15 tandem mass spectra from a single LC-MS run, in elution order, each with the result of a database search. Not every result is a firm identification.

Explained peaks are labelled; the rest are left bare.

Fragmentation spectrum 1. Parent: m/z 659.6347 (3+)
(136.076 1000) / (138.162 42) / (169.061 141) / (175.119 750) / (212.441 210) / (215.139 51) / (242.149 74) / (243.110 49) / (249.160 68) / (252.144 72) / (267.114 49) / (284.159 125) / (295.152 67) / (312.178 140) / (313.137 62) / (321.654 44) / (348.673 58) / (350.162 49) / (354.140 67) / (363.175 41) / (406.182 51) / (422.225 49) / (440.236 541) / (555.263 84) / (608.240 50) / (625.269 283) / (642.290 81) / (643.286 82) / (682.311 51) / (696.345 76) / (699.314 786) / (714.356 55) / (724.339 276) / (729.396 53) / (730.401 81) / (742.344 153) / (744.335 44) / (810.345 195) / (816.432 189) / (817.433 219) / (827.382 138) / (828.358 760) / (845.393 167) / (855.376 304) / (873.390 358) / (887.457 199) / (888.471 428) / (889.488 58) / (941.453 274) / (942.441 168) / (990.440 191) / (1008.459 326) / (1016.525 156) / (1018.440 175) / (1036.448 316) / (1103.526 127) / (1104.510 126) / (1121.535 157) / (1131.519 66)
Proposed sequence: unassigned

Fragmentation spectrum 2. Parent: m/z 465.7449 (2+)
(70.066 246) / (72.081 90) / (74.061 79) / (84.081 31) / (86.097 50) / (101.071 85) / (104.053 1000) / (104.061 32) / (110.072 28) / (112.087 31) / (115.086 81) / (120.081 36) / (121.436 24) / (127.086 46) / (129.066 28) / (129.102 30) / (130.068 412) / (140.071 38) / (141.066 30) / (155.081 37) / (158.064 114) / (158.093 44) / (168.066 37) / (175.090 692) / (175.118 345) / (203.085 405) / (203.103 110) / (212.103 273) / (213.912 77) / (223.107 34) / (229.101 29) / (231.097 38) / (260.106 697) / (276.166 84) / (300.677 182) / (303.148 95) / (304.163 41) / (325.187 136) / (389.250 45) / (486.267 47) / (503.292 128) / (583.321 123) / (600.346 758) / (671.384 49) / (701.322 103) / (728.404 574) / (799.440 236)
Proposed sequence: unassigned

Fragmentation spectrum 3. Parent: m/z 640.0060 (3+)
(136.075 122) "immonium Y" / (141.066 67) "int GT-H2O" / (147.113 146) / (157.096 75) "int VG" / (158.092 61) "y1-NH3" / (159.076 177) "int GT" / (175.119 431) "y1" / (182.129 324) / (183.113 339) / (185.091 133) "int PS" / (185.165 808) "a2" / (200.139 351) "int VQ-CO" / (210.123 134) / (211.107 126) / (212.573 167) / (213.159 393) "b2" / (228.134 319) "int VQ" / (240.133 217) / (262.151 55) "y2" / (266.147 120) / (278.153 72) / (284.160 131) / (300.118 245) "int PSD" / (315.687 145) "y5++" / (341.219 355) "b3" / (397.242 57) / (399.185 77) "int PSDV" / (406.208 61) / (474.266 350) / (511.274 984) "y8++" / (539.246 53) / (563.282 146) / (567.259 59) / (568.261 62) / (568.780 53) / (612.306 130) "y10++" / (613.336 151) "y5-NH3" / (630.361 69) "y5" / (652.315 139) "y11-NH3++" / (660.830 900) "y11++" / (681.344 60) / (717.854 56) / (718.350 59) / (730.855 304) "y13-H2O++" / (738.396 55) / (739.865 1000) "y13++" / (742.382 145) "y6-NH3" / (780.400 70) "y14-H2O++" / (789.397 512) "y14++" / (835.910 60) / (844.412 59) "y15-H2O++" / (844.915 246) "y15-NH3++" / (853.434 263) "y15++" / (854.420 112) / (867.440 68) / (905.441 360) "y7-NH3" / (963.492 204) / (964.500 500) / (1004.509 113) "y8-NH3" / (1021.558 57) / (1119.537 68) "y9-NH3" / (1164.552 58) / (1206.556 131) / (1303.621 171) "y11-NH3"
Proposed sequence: IVQVGTPSDVYER(me)PTSR 35%

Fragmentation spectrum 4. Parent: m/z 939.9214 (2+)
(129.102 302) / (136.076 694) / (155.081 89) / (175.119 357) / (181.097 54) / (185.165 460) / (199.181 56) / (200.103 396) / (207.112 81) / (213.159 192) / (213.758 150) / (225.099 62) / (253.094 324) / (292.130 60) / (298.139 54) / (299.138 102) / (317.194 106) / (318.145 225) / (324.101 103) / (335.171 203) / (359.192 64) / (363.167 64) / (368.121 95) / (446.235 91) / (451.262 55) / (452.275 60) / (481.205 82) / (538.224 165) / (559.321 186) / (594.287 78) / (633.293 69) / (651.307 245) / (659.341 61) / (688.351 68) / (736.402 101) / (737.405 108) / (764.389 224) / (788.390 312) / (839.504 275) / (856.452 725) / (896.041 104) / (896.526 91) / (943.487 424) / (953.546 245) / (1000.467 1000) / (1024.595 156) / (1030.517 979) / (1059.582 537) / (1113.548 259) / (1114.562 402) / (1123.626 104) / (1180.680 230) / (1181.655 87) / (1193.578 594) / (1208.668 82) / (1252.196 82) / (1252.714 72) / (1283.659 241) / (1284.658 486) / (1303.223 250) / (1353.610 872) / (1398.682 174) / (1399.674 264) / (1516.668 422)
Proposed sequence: not identified

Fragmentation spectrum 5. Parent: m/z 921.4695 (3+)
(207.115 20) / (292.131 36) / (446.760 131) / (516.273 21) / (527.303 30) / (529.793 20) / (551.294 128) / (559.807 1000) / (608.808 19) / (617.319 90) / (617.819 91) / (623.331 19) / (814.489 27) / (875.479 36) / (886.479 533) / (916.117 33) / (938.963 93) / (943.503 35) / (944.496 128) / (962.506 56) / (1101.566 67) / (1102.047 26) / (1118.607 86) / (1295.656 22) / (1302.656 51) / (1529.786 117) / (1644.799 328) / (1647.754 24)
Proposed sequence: no confident match

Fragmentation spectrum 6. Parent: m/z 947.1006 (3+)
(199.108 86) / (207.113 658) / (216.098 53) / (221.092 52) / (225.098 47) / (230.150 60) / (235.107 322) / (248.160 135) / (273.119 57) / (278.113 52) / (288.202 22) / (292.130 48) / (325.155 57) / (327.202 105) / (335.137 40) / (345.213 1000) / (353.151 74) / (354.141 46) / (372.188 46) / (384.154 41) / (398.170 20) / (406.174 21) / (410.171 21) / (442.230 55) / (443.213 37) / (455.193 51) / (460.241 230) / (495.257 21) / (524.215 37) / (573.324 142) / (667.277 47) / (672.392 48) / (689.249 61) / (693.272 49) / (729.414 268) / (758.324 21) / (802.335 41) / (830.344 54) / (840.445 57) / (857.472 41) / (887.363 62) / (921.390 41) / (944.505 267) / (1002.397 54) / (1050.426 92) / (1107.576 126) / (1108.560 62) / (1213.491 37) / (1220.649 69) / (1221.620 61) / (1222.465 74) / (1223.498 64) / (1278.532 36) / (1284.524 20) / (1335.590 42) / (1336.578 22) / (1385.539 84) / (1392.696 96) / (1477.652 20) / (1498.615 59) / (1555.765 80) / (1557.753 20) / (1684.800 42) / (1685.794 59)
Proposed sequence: unknown

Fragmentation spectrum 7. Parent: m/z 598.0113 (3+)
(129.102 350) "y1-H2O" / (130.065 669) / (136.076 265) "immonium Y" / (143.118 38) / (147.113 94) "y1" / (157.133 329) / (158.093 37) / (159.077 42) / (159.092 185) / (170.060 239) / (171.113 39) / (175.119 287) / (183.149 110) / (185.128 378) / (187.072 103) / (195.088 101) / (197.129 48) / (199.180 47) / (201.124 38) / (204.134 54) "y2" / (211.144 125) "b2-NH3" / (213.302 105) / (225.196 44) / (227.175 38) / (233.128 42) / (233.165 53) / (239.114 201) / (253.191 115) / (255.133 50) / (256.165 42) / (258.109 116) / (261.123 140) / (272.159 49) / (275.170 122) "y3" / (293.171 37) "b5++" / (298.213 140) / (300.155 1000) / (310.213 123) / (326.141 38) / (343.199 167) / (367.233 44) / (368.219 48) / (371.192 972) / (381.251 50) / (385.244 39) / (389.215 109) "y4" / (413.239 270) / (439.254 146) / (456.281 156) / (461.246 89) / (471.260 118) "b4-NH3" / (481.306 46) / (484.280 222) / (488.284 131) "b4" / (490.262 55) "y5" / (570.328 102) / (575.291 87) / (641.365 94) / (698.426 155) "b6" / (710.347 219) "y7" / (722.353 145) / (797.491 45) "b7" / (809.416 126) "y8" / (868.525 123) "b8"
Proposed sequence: KVPYPIVAIVGYTNAGK picked at isotope +2 99%

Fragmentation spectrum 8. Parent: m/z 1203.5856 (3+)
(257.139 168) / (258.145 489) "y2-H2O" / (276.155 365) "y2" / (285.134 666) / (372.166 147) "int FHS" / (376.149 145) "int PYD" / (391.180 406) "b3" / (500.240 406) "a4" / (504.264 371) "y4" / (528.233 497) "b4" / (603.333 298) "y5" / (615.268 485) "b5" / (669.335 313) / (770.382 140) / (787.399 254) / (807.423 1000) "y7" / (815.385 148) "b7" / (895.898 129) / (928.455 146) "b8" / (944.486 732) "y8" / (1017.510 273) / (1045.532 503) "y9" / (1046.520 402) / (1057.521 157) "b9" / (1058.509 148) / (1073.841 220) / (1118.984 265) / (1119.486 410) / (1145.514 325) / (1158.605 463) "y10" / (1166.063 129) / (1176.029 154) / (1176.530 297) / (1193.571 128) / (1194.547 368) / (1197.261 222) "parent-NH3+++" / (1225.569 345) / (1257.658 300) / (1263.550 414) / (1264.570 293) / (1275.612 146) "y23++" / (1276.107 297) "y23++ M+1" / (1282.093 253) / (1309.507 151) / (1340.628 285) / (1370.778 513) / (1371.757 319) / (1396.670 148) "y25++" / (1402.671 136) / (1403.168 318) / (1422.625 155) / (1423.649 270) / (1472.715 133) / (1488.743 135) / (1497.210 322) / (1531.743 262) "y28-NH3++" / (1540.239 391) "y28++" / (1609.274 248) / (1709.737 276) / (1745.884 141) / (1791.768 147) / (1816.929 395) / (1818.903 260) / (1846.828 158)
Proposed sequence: GWFHSSLLESC(cam)GTRGEAPYDVVLTHGFVLDEK picked at isotope +2 85%

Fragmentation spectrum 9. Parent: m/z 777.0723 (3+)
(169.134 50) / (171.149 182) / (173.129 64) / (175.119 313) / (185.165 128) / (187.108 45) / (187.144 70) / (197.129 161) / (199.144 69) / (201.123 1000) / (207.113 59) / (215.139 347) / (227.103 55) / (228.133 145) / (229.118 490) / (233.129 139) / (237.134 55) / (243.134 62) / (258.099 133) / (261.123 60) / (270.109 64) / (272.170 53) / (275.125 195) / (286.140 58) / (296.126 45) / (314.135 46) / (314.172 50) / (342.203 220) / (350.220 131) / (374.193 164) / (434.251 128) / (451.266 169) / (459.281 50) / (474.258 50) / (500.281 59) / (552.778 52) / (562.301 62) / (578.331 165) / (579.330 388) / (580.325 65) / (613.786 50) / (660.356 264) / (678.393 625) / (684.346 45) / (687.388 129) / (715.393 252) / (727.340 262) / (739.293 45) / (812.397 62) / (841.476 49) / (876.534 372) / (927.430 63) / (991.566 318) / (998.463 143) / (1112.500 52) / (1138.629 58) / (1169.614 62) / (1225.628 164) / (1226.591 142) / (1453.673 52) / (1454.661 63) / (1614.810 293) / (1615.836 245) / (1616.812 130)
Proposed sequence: not identified

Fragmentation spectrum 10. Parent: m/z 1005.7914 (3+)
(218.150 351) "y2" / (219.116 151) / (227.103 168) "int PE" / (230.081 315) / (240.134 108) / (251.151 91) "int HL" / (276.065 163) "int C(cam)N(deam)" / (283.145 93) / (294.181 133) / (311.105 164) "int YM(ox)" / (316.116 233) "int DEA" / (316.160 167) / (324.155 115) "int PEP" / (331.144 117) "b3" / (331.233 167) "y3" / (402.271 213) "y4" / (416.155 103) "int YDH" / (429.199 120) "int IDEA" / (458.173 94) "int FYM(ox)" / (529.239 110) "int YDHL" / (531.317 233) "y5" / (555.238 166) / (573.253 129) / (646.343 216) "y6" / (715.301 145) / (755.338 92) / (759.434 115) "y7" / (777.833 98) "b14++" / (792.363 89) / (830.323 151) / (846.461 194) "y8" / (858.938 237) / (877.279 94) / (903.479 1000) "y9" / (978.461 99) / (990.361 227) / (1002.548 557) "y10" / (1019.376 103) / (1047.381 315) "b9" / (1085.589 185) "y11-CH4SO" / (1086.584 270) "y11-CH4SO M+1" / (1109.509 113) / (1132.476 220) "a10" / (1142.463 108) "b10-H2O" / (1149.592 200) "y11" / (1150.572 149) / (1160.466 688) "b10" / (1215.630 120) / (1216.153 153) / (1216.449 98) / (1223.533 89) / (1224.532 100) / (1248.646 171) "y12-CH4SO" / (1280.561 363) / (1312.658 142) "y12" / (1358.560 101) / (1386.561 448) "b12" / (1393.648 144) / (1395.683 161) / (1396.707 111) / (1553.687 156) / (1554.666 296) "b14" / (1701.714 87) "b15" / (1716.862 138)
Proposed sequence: GLC(cam)N(deam)GEYDHLPEPAFYM(ox)VGSIDEAIAK picked at isotope +2 90%

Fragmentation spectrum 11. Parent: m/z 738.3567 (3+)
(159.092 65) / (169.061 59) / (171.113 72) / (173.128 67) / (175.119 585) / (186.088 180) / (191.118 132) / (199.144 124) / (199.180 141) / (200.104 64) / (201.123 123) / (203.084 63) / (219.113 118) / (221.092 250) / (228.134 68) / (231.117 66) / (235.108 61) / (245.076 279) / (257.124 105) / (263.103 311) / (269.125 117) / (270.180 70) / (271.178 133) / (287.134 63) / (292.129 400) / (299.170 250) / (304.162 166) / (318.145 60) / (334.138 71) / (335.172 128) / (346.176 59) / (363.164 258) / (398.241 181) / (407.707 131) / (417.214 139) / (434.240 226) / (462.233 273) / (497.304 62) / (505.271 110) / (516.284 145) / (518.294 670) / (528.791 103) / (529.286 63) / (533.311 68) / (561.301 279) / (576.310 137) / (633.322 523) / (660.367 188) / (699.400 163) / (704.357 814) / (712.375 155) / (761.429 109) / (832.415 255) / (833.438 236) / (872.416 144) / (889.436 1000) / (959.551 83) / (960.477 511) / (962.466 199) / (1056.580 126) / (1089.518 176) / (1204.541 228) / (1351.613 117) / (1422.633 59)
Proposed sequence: unassigned

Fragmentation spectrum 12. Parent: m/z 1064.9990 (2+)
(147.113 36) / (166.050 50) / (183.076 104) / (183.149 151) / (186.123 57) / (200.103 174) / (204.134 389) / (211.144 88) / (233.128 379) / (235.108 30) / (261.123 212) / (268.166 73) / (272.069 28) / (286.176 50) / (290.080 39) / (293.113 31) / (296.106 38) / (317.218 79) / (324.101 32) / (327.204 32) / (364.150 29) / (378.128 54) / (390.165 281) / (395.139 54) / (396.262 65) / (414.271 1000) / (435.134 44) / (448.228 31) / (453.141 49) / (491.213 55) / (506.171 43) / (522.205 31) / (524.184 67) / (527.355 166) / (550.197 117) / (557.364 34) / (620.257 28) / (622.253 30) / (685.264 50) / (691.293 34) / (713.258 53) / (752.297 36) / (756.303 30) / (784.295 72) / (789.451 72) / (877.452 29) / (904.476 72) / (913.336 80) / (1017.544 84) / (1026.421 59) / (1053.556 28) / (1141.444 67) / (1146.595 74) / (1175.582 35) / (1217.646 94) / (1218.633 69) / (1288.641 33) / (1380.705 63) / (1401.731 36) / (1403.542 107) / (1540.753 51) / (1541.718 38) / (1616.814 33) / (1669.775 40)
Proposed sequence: unknown

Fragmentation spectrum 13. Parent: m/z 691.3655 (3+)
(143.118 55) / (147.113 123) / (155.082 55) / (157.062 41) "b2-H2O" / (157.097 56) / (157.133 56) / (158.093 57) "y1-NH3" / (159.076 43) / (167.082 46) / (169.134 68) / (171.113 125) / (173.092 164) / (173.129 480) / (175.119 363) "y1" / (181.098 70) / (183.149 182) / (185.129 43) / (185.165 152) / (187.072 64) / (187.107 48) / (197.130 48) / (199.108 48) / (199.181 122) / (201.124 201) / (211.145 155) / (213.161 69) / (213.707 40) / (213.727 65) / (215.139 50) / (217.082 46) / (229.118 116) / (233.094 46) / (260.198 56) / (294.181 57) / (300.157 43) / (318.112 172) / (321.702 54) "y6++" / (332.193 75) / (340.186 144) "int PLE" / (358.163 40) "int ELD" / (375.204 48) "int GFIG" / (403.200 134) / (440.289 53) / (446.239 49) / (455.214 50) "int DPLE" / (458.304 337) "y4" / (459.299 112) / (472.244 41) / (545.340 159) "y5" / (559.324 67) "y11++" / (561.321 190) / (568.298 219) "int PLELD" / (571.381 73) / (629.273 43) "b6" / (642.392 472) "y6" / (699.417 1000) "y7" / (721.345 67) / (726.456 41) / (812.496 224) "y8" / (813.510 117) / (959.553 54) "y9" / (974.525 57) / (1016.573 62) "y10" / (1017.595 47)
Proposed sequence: SSDPLELDPTGFIGPSGLLR picked at isotope +1 99%

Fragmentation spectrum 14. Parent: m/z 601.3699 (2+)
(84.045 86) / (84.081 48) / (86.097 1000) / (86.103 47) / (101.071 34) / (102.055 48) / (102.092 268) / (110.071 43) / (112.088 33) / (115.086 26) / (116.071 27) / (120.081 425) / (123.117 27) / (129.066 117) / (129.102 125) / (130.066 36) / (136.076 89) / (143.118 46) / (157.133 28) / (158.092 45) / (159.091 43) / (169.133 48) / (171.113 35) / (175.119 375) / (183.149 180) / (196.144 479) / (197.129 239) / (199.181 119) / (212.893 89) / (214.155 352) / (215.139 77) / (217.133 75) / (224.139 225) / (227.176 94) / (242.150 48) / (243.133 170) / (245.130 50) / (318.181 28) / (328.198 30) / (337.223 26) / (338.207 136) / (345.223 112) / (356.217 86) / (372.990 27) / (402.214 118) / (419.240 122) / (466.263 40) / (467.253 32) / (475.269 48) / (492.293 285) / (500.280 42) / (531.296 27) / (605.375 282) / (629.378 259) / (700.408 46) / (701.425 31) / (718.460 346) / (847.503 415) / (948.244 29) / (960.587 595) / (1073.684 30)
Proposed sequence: unassigned

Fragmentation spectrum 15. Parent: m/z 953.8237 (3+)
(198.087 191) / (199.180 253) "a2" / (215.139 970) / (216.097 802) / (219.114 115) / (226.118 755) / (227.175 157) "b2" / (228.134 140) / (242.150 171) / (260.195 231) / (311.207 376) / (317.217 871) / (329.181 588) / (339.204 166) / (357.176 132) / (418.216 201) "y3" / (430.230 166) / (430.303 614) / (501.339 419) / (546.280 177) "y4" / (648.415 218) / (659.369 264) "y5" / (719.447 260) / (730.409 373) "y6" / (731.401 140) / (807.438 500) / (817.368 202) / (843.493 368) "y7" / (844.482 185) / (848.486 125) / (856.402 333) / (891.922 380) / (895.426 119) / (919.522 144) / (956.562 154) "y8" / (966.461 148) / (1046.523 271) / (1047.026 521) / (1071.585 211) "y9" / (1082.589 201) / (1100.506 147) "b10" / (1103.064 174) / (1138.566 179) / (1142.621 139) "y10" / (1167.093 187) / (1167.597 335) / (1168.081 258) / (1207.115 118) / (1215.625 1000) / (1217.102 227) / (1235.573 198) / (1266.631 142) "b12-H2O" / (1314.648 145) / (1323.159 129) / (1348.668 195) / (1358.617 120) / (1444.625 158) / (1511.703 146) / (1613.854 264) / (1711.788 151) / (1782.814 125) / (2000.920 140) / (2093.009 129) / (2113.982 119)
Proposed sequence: IIADSDDLEQLATSDEAN(deam)ILALQGWR picked at isotope +1 80%; alternatively IIADSDDLEQLATSDEANILALQGWR picked at isotope +2 10%

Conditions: The origin of the sample is Hyphomicrobium sp. MC8b. Conditions of this sample: strain: MC8b; material: cells; medium: mineral minimal medium; time: exponential phase; genome: PRJEB40967. Digested with trypsin. Acquisition was done on Q Exactive HF.